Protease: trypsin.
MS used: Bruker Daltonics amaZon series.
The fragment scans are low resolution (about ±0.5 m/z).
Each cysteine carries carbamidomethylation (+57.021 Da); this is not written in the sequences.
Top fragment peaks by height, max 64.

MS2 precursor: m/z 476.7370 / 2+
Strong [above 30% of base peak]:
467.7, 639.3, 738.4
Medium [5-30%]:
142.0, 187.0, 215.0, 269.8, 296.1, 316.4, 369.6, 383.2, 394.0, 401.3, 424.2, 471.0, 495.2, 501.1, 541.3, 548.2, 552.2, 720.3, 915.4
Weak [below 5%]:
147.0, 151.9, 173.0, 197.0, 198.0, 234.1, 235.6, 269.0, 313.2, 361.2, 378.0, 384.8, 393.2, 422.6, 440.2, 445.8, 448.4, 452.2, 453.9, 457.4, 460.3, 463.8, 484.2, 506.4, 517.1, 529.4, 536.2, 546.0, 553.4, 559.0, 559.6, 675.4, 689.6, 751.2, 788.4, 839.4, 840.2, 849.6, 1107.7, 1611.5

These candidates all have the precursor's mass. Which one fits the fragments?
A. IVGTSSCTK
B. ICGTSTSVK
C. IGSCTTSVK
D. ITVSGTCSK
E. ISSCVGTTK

(D)
The b and y ion matches total 4 for A, 2 for B, 2 for C, 12 for D and 3 for E.

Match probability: 0.99
Interpreted peaks: 147.0 = y1, 187.0 = a2, 215.0 = b2, 234.1 = y2, 296.1 = b3-H2O, 369.6 = y7 2+, 383.2 = b4-H2O, 394.0 = y3, 401.3 = b4, 440.2 = b5-H2O, 467.7 = precursor-H2O 2+, 495.2 = y4, 541.3 = b6-H2O, 552.2 = y5, 553.4 = y5 isotope, 639.3 = y6, 720.3 = y7-H2O, 738.4 = y7, 788.4 = b8-H2O, 839.4 = y8